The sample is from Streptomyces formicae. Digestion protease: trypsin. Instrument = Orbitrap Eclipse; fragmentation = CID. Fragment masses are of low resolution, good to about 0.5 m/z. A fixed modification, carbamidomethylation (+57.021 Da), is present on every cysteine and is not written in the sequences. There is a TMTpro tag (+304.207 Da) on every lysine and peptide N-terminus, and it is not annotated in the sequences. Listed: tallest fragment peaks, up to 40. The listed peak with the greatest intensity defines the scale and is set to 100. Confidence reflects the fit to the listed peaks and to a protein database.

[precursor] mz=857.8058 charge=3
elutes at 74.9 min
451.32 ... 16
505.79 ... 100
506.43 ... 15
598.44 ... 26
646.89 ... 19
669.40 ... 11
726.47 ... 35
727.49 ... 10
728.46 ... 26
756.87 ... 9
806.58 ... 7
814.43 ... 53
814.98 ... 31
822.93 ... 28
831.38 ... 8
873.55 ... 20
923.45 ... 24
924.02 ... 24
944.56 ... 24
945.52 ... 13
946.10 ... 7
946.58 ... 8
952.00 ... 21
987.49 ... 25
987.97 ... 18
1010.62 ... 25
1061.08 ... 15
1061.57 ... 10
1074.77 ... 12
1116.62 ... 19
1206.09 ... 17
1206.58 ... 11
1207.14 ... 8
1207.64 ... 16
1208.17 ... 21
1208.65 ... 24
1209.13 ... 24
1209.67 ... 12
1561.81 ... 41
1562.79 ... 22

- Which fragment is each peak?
  451.32 = y1 +K | 598.44 = y2 +F | 669.40 = y3 +A | 726.47 = y4 +G | 873.55 = y5 +F | 944.56 = y6 +A | 1116.62 = y8 +GD | 1561.81 = y12 | 1010.62 = b4 | 505.79 = b4^2+ | 646.89 = b7^2+ +PNA | 728.46 = b8^2+ +Y | 756.87 = b9^2+ +G | 814.43 = b10^2+ +D | 923.45 = b12^2+ +AF | 952.00 = b13^2+ +G | 987.49 = b14^2+ +A | 1061.08 = b15^2+ +F | 727.49 = y4 isotope | 945.52 = y6 isotope | 1562.79 = y12 isotope

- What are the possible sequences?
  KGTDPNAYGDAFGAFK
Assignment confidence: 99%

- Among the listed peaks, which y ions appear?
  y1, y2, y3, y4, y5, y6, y8 and y12.

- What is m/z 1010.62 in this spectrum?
  m/z 1010.62 is identified as b4, representing the first 4 residues (KGTD), charge 1+.

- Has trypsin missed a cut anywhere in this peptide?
  Missed cleavages: 1; C-terminal to K1.